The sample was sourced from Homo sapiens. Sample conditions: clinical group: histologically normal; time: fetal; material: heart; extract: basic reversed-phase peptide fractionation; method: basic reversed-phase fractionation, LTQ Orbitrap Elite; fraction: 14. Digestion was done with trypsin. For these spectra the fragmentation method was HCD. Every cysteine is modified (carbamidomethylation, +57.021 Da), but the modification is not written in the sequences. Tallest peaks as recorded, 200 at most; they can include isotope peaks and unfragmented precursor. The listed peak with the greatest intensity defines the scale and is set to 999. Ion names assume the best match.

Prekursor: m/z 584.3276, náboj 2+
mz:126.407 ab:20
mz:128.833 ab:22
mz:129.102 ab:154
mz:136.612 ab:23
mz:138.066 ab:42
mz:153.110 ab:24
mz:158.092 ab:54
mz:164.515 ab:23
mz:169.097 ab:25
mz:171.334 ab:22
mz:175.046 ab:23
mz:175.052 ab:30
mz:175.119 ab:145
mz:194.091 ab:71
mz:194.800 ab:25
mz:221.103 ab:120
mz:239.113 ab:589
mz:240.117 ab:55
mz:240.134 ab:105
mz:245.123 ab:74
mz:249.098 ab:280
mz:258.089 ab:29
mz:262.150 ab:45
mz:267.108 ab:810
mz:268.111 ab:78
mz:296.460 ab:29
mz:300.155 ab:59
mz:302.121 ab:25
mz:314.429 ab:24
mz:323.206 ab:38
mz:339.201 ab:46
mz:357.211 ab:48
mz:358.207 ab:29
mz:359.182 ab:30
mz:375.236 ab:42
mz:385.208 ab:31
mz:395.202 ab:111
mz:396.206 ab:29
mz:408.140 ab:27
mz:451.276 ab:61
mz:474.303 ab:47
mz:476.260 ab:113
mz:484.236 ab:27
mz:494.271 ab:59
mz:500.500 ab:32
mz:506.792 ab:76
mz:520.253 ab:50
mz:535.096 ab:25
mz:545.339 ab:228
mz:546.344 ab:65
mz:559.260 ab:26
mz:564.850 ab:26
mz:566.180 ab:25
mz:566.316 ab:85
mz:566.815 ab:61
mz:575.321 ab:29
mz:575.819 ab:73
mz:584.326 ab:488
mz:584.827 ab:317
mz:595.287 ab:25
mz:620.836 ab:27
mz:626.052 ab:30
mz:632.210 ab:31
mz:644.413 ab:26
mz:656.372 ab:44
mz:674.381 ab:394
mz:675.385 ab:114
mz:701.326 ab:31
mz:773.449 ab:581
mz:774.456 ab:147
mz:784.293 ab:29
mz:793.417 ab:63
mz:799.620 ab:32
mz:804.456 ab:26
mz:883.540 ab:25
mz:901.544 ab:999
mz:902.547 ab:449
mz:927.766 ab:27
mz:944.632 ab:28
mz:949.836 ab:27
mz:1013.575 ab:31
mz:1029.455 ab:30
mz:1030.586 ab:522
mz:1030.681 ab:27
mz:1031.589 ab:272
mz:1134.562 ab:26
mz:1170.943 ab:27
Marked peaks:
- y1, 175.119
- y2, 262.150
- y3, 375.236
- y4, 474.303
- y5, 545.339
- y6, 674.381
- y7, 773.449
- y8, 901.544
- y8++, 451.276
- y9, 1030.586
- b2, 267.108
- b3, 395.202
- b4, 494.271
- b7, 793.417
- y1-NH3, 158.092
- y2-NH3, 245.123
- y3-NH3, 358.207
- y6-H2O, 656.372
- y8-H2O, 883.540
- y9-H2O++, 506.792
- b2-H2O, 249.098
- b4-H2O, 476.260
- a2, 239.113
- precursor-H2O++, 575.321
- precursor++, 584.326
- int(VEA), 300.155
- int(EKV-H2O), 339.201
- int(EKV), 357.211
- a2 13C, 240.117
- b2 13C, 268.111
- b3 13C, 396.206
- y5 13C, 546.344
- precursor++ 13C, 584.827
- y6 13C, 675.385
- y7 13C, 774.456
- y8 13C, 902.547
- y9 13C, 1031.589
Best match: HEKVEAVLSR, 99%
Modified residues: none; Elemental formula: C50H86N16O16; Error: -0.1 ppm; Protein match: EMILIN-1 (EMILIN1, Q9Y6C2); Measured neutral mass: 1166.641 Da